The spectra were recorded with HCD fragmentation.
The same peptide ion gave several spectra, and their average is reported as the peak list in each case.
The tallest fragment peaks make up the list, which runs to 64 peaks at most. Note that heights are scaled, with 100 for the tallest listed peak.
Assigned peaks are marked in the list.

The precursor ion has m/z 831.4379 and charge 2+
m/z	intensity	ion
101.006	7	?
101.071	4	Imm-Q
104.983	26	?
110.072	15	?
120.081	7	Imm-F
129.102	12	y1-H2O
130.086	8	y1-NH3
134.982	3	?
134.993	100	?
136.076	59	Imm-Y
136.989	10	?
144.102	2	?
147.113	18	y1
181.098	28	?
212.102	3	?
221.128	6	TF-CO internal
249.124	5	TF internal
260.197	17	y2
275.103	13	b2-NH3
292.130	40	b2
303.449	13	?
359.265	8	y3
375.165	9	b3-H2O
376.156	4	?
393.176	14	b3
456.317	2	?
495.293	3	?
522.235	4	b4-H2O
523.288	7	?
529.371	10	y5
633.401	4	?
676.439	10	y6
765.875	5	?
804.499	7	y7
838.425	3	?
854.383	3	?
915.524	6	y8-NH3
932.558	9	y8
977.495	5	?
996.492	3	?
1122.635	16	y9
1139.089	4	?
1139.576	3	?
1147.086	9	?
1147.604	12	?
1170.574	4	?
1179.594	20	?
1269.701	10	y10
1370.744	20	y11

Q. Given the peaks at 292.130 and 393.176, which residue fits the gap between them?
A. Between the peaks lies a gap of 101.046, matching threonine (T), for which the residue mass is 101.048.

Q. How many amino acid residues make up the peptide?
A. Number of residues: 13.

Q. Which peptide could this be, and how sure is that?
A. YQTFW[+3.9949]QQFGLVLK [99%]